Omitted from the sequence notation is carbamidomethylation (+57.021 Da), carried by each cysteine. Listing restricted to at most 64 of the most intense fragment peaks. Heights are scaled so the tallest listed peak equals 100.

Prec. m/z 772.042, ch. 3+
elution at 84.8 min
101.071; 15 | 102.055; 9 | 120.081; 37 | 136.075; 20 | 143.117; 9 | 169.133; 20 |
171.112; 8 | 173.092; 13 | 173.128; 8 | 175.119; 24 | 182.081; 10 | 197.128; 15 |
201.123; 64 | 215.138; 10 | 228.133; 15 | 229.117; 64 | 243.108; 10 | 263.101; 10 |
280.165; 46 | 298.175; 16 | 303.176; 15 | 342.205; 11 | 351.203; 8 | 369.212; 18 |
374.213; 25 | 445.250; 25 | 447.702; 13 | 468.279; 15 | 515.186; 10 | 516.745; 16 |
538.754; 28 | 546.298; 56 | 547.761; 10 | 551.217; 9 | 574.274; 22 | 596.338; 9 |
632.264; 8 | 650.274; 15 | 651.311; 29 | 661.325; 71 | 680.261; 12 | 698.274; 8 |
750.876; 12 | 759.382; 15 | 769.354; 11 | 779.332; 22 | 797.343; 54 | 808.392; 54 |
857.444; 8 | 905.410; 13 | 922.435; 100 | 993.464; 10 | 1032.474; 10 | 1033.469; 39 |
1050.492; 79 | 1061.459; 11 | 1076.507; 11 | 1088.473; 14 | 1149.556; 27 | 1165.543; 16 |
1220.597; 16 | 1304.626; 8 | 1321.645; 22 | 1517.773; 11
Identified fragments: 175.119 y1 +R, 303.176 y2 +Q, 374.213 y3 +A, 445.250 y4 +A, 546.298 y5 +T, 661.325 y6 +D, 808.392 y7 +F, 922.435 y8 +N, 1050.492 y9 +Q, 1149.556 y10 +V, 1220.597 y11 +A, 1321.645 y12 +T, 1517.773 y14 +PV, 759.382 y14²⁺, 229.117 b2 +VE, 650.274 b7, 797.343 b8 +F, 993.464 b10 +PV, 1165.543 b12 +TA, 905.410 y8-NH3, 1032.474 y9-H2O, 1033.469 y9-NH3, 516.745 y9-H2O²⁺, 1304.626 y12-NH3, 750.876 y14-NH3²⁺, 632.264 b7-H2O, 779.332 b8-H2O, 1076.507 b11-H2O, 201.123 a2, 143.117 AV-CO internal, 169.133 PV-CO internal, 171.112 AV internal, 173.092 TA internal, 197.128 PV internal, 228.133 VQ internal, 243.108 QN internal, 263.101 FD internal, 280.165 PVT-H2O internal, 298.175 PVT internal, 369.212 PVTA internal, 468.279 PVTAV internal, 596.338 PVTAVQ internal, 101.071 Imm-Q, 102.055 Imm-E, 120.081 Imm-F, 136.075 Imm-Y
Assignment: VEGGGSYFPVTAVQNFDTAAQR
Estimated probability: 99%
Monoisotopic mass: 2313.1026 Da; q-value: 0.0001; From protein: Plastid lipid-associated protein/fibrillin conserved domain-containing protein (AXG93_3256s1030, A0A176VIU2); Protein's organism: Marchantia polymorpha; Order taken from the database: V1-E2, G3-Y7, P9-V10

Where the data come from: The sample originates from Marchantia polymorpha. Conditions of this sample: run type: fraction series; material: thallus with rhizoids; pooled conditions: Tak-1, Tak-2, Mpfer-1, Mpmri-1; extract: strong cation exchange fractionation; fraction: SCX fraction 5. Proteins were subjected to digestion with trypsin. The mass spectrometer used was Q Exactive Plus, with HCD as the fragmentation method.